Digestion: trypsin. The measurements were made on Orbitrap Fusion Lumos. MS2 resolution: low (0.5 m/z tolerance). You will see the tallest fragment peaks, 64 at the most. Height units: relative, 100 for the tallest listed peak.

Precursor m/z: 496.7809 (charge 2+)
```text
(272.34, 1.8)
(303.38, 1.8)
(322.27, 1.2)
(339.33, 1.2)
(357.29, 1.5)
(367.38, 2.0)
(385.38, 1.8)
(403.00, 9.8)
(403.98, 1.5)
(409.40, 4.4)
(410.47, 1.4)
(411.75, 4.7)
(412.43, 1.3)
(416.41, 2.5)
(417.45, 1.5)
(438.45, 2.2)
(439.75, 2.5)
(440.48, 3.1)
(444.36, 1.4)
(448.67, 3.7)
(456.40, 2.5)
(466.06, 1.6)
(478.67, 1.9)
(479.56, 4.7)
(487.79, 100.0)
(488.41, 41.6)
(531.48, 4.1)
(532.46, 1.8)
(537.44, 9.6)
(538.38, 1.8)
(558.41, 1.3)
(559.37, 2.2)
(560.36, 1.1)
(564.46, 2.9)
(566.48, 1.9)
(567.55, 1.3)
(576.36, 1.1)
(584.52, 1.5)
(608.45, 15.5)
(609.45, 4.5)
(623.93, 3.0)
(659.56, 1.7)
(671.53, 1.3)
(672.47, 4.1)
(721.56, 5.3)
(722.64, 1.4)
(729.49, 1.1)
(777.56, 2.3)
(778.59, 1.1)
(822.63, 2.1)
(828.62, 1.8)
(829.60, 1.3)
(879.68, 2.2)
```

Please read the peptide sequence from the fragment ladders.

Neutral precursor mass: 991.547 Da, from m/z 496.7809 at charge 2+.

y series, C-terminal end first, starting from the mass of water plus a proton (19.018):
y ion 409.40: +390.38 = an unresolved gap
y ion 537.44: +128.04 = K/Q
y ion 608.45: +71.01 = A
y ion 721.56: +113.11 = L/I
y ion 822.63: +101.07 = T
y ion 879.68: +57.05 = G
From the final y ion to the whole peptide (MH+): 112.87 = L/I

From these steps alone: LGTLA(K/Q){390.38}. I and L are not distinguished.

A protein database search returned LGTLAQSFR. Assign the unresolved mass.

SFR accounts for the 390.38 gap (calc. 390.202).
The whole peptide comes to 991.545 Da, against 991.547 measured.

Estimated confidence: near certain, 99%
Identified fragments: b4-H2O (367.38), y7-H2O²⁺ (403.00), y3 (409.40), y3 iso1 (410.47), b5-H2O (438.45), y8²⁺ (440.48), b5 (456.40), prec-H2O²⁺ (487.79), y4 (537.44), y4 iso1 (538.38), y5 (608.45), y5 iso1 (609.45), y6 (721.56), y6 iso1 (722.64), y7 (822.63), y8 (879.68)